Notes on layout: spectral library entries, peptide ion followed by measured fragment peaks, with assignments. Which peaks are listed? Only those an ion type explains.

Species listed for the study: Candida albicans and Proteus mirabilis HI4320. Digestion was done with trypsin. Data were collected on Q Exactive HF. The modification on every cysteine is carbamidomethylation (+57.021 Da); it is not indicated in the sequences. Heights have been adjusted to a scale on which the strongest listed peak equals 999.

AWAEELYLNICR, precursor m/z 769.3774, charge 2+
136.075 581 imm Y
159.092 999 imm W
175.119 621 y1
201.087 269 int(AE)
230.128 918 a2
258.124 960 b2
318.124 283 y2-NH3
431.209 262 y3-NH3
562.275 556 y4
675.363 424 y5
838.420 806 y6
951.503 571 y7
1080.529 377 y8
1209.595 320 y9
1280.621 409 y10
Confidence in the match: high

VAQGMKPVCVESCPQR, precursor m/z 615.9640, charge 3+
133.043 276 imm C(cam)
143.118 714 a2
158.093 111 y1-NH3
171.113 406 b2
175.119 730 y1
257.124 346 int(AQG)
282.146 98 b3-NH3
299.172 968 b3
317.128 141 int(QGM)
356.193 103 b4
357.160 239 int(PVC)
383.204 487 y3-NH3
400.230 727 y3
560.261 266 y4
647.292 999 y5
758.325 135 y6-H2O
776.337 716 y6
875.403 403 y7
971.485 88 b9
1035.435 318 y8
1134.502 120 y9
1231.554 962 y10
Confidence in the match: high

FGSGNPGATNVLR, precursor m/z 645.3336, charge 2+
120.081 367 imm F
175.119 278 y1
177.102 62 a2
205.098 150 b2
226.119 62 int(PGA)
259.103 75 int(SGN)
288.203 77 y2
316.126 81 int(GSGN)
331.140 58 b4-H2O
501.311 59 y4
602.365 125 y5
673.399 106 y6
730.426 254 y7
810.452 58 y8-NH3
827.473 999 y8
941.512 71 y9
Confidence in the match: high